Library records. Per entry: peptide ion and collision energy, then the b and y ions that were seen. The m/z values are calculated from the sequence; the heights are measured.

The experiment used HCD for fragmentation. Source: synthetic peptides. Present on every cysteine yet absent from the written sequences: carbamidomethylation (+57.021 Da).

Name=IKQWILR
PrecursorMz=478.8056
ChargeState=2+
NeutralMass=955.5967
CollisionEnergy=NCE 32
mz	intensity (%)	Annotation
175.119	8	y1
242.186	11	b2
288.203	5	y2
294.187	1	y4 2+
335.208	1	b5 2+
358.216	1	y5 2+
370.245	9	b3
401.287	7	y3
422.264	32	y6 2+
556.324	1	b4
587.366	40	y4
669.408	1	b5
715.425	100	y5
782.492	1	b6
843.520	11	y6

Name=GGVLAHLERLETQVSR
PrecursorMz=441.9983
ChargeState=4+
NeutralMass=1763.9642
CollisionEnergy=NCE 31
mz	intensity (%)	Annotation
115.050	9	b2
175.119	9	y1
214.119	5	b3
262.151	9	y2
361.219	12	y3
456.585	100	y11 3+
468.925	3	b13 3+
480.264	38	y12 3+
489.278	4	y4
494.780	7	y8 2+
517.958	51	y13 3+
550.981	8	y14 3+
559.302	31	y9 2+
569.988	1	y15 3+
590.326	9	y5
615.844	94	y10 2+
684.373	45	y11 2+
719.892	47	y12 2+
776.434	10	y13 2+
832.452	4	y7

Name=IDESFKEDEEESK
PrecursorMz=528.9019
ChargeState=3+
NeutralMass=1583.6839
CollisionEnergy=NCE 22
mz	intensity (%)	Annotation
147.113	2	y1
229.118	26	b2
234.145	4	y2
358.161	4	b3
360.682	2	b6 2+
363.187	1	y3
425.203	1	b7 2+
445.193	1	b4
482.717	1	b8 2+
492.230	3	y4
570.756	5	y9 2+
614.272	19	y10 2+
676.280	2	b11 2+
678.794	71	y11 2+
720.356	1	b6
736.300	100	y6
736.307	100	y12 2+
865.342	2	y7

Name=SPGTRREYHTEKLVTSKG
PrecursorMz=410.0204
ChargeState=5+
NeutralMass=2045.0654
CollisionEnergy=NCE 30
mz	intensity (%)	Annotation
185.092	8	b2
196.611	4	y4 2+
204.134	48	y2
291.166	42	y3
328.185	5	b6 2+
362.181	8	b9 3+
366.734	5	y7 2+
392.214	100	y4
392.707	7	b7 2+
438.878	6	b11 3+
491.282	50	y5
499.262	15	b5
519.271	25	b13 3+
542.768	19	b9 2+
657.813	21	b11 2+
721.860	18	b12 2+